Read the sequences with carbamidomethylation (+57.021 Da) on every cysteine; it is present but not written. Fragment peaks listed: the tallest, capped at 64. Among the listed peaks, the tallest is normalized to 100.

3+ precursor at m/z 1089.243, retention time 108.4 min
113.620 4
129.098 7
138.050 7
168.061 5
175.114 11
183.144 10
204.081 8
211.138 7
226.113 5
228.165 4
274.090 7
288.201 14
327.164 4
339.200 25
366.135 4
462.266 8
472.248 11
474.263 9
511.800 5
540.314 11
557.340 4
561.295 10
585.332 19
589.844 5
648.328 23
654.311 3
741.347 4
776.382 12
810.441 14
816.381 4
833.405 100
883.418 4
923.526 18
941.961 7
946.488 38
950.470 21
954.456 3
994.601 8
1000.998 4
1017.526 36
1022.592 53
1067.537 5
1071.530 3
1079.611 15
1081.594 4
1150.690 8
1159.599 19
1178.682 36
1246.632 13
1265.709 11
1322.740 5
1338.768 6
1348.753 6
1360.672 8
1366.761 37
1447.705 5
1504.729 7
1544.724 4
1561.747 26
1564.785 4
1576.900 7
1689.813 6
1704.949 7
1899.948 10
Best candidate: DLSRLPQLVGVSTPLQGGSNSAAAIGQSSGELR, probability 0.99
Modified residues: none; Theoretical neutral mass: 3264.7062 Da; Intensity explained: 86%; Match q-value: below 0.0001; Protein: Beta-1,4-galactosyltransferase 1 (B4GALT1, P15291); Location: 46-78; Taxon: Homo sapiens; Neutral mass: 3264.707 Da
Labelled peaks: 288.20 y2, 339.20 internal LPQ, 462.27 b8 2+, 472.25 b4, 474.26 y4, 511.80 b9 2+, 540.31 b10 2+, 557.34 a5, 561.30 y5, 585.33 b5, 589.84 b11 2+, 648.33 y6, 776.38 y7, 810.44 b7, 816.38 y8-NH3, 833.41 y8, 923.53 b8, 941.96 y20-NH3 2+, 946.49 y9, 950.47 y20 2+, 994.60 a9, 1001.00 y21 2+, 1017.53 y10, 1022.59 b9, 1071.53 y11-NH3, 1079.61 b10, 1150.69 a11, 1159.60 y12, 1178.68 b11, 1246.63 y13, 1265.71 b12, 1338.77 a13, 1348.75 b13-H2O, 1360.67 y14, 1366.76 b13, 1447.71 y15, 1504.73 y16, 1544.72 y17-NH3, 1561.75 y17, 1576.90 b15, 1689.81 y18, 1704.95 b16, 1899.95 y20

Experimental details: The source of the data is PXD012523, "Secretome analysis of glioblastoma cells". Organism: Homo sapiens. The sample: strain: LN308 glioblastoma cell line; material: conditioned medium (secretome); medium: serum-free DMEM; extract: ethanol-precipitated proteins, tryptic digest. Digestion was done with trypsin. Fragment spectra were generated by HCD and measured on Q Exactive.